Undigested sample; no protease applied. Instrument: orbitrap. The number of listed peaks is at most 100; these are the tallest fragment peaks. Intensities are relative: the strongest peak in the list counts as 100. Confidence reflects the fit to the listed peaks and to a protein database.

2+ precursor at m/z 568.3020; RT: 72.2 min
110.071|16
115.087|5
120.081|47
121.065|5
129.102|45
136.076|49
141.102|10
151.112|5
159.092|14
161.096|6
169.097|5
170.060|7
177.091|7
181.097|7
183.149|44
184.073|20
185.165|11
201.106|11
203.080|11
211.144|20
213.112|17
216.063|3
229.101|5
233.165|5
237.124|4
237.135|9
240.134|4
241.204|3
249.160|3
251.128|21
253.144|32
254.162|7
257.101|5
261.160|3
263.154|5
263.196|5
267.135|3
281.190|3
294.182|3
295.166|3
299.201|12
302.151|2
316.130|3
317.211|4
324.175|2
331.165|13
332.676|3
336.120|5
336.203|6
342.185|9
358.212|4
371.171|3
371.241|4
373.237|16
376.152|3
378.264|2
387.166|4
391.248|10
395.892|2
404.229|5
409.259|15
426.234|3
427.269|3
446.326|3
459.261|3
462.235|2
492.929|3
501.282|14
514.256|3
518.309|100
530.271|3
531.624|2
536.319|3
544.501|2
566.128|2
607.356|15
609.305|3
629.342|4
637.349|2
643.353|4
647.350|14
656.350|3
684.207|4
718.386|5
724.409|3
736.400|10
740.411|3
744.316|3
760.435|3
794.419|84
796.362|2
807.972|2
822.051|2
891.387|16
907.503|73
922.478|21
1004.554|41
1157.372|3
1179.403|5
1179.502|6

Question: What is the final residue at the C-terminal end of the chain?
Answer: Phenylalanine (F).

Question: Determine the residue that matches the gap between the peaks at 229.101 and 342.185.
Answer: Measured gap 113.084 versus residue mass 113.084: a match to leucine or isoleucine (L/I).

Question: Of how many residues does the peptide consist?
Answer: Residues: 9.

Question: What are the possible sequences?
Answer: MPLFEPRVF
Confidence: 99%

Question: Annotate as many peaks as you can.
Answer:
518.31,y4
647.35,y5
794.42,y6
907.50,y7
1004.55,y8
229.10,b2
342.19,b3
404.23,y3-NH3
501.28,y4-NH3
629.34,y5-H2O
201.11,a2
358.21,int(PLF)
530.27,int(FEPR)
740.41,int(PLFEPR)
120.08,immonium F
Another precursor seems to contribute: LVWEAIRTF/2 at m/z 567.82, with y2 267.14, y4 536.32, y5 607.36, y6 736.40, y7 922.48